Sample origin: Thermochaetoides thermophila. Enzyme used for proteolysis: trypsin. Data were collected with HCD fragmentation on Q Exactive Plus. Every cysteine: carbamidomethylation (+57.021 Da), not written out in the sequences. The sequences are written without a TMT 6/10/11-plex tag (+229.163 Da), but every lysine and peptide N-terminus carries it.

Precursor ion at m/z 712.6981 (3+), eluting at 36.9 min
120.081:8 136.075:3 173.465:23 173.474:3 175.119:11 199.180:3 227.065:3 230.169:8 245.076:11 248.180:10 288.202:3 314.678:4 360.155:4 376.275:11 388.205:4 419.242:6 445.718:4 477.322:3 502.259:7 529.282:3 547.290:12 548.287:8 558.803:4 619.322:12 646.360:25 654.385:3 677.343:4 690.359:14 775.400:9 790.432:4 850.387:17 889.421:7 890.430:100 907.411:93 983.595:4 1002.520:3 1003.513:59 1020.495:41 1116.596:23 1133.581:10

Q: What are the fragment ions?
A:
- 175.119: y1+
- 227.065: int ED-H2O
- 230.169: cleaved tag
- 245.076: int ED
- 288.202: y2+
- 419.242: y3+
- 529.282: b3-H2O+
- 547.290: b3+
- 548.287: y4+
- 619.322: y5+
- 646.360: b4+
- 690.359: y6+
- 775.400: b5+
- 850.387: y7+
- 890.430: b6+
- 907.411: y8+
- 1003.513: b7+
- 1020.495: y9+
- 1116.596: b8+
- 1133.581: y10+

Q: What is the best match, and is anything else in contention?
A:
1. DTTVEDLLLGCAAEMLR | 0.99

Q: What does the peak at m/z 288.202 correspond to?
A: That's y2+ at m/z 288.202, in other words the last 2 residues (LR), charge 1+.

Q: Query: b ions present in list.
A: b3, b4, b5, b6, b7 and b8.

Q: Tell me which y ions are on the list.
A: y1, y2, y3, y4, y5, y6, y7, y8, y9 and y10.